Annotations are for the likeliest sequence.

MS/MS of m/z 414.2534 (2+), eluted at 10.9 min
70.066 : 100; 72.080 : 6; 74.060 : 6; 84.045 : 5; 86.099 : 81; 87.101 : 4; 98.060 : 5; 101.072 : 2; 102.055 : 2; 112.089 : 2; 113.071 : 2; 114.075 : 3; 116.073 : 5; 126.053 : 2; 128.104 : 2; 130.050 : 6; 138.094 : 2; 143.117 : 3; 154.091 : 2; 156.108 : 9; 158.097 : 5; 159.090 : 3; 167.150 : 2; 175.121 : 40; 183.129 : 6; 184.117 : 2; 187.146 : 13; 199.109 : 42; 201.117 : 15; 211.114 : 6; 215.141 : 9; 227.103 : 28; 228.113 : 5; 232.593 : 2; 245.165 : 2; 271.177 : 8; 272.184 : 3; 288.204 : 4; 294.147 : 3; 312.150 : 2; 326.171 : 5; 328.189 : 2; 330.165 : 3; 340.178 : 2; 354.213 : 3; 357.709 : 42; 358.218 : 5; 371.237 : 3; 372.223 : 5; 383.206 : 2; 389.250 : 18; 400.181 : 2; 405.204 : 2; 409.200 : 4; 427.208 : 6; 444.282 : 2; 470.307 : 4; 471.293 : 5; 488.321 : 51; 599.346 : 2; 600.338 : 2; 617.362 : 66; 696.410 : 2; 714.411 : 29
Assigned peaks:
- imm(P), 70.066
- imm(V), 72.080
- imm(T), 74.060
- imm(E-H2O), 84.045
- imm(L/I), 86.099
- imm(L/I) M+1, 87.101
- imm(E), 102.055
- imm(R-NH3), 112.089
- y1-NH3, 158.097
- y1, 175.121
- int TI-CO, 187.146
- int PE-CO, 199.109
- int TI, 215.141
- int PE, 227.103
- y2-NH3, 271.177
- y2-NH3 M+1, 272.184
- y2, 288.204
- int EVT-H2O, 312.150
- int PEV, 326.171
- int EVT, 330.165
- b3, 340.178
- y6++, 357.709
- y3-H2O, 371.237
- y3-NH3, 372.223
- y3, 389.250
- y4-H2O, 470.307
- y4-NH3, 471.293
- y4, 488.321
- y5-H2O, 599.346
- y5-NH3, 600.338
- y5, 617.362
- y6-H2O, 696.410
- y6, 714.411
ID: IPEVTIR
How sure: almost certain
Close rivals: none found
Modifications: none
Theoretical neutral mass: 826.4913 Da
Mass error: +1.2 ppm
Intensity explained: 84%
Backbone bonds with an ion: 6 of 6
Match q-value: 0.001
Protein match: L-2-hydroxyglutarate dehydrogenase, mitochondrial (410999, A0A7M7GZX1)
Residues: 380-386
Organism: Apis mellifera
Neutral mass: 826.492 Da
Cleavage: one end was not made by the enzyme

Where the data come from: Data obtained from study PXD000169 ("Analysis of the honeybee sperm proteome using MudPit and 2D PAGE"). Organism of origin: Apis mellifera. Sample conditions: material: sperm; time: adult male, 2-3 weeks after emergence; method: MudPIT, strong cation exchange then C18, Agilent QTOF. Enzyme: trypsin.